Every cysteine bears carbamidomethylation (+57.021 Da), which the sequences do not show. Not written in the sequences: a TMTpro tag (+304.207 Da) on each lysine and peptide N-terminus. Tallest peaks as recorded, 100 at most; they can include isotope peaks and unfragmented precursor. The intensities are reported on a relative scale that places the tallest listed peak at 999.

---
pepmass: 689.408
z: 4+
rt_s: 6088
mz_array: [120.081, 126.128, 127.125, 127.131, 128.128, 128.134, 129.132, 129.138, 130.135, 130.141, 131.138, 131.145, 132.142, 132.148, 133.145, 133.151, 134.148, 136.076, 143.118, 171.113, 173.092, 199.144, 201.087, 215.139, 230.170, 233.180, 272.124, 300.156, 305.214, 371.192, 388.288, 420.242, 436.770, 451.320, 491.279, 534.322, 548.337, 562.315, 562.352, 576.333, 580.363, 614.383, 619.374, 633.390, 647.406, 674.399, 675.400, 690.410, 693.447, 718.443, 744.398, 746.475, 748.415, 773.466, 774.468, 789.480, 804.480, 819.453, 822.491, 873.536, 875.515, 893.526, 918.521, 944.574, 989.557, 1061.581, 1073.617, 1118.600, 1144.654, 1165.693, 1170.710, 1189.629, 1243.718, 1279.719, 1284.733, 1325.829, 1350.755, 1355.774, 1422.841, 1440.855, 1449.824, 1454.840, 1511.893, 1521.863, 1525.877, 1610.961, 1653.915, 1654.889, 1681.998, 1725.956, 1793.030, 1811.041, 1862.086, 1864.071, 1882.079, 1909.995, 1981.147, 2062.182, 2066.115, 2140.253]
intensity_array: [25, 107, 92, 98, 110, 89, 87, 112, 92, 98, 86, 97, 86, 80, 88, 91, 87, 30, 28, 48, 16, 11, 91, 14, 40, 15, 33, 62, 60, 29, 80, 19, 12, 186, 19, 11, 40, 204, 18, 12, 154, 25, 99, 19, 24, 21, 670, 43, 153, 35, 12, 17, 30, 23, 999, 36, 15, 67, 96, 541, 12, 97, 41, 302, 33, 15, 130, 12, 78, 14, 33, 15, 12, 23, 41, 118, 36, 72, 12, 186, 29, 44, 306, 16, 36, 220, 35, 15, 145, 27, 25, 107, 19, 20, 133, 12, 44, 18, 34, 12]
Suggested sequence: DAALVVAEAVADKAELEK, probability 99%
Share of listed intensity explained: 88%; Bond coverage: 17 of 17; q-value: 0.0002; Neutral mass: 2753.603 Da; Stretches of unproven order: none
Peaks accounted for:
  126.13 reporter ion
  127.13 reporter ion
  127.13 reporter ion
  128.13 reporter ion
  128.13 reporter ion
  129.13 reporter ion
  129.14 reporter ion
  130.14 reporter ion
  130.14 reporter ion
  131.14 reporter ion
  131.15 reporter ion
  132.14 reporter ion
  132.15 reporter ion
  133.15 reporter ion
  133.15 reporter ion
  134.15 reporter ion
  143.12 internal VA-CO
  171.11 internal VA
  173.09 internal AE-CO
  199.14 internal VV
  201.09 internal AE
  272.12 internal AEA
  300.16 internal VAE
  305.21 intact tag
  371.19 internal VAEA
  420.24 b(1)
  451.32 y(1)
  491.28 b(2)
  534.32 a(3)
  548.34 internal DK
  562.32 b(3)
  562.35 y(2)-H2O
  580.36 y(2)
  619.37 internal ADK
  633.39 internal KAE
  647.41 a(4)
  675.40 b(4)
  690.41 internal ADKA
  693.45 y(3)
  718.44 internal VADK
  746.48 a(5)
  748.42 internal DKAE
  774.47 b(5)
  804.48 y(4)-H2O
  822.49 y(4)
  873.54 b(6)
  875.52 y(5)-H2O
  893.53 y(5)
  944.57 b(7)
  1073.62 b(8)
  1144.65 b(9)
  1243.72 b(10)
  1325.83 y(6)
  1422.84 y(7)-H2O
  1440.86 y(7)
  1511.89 y(8)
  1610.96 y(9)
  1682.00 y(10)
  1793.03 y(11)-H2O
  1811.04 y(11)
  1862.09 b(13)
  1864.07 y(12)-H2O
  1882.08 y(12)
  1981.15 y(13)
  2062.18 b(15)

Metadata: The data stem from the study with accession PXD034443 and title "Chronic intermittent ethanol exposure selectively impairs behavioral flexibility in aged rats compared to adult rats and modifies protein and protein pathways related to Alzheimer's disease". Derived from Rattus norvegicus. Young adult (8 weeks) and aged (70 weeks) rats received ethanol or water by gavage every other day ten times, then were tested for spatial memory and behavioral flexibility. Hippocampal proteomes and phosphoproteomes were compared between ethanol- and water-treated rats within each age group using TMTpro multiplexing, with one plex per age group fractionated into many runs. Sample conditions: material: hippocampus; time: young adult (8 weeks old at start); tmt mix: ethanol gavage and water gavage rats; fraction: 1. Enzyme: trypsin. Note that the instrument was Q Exactive HF.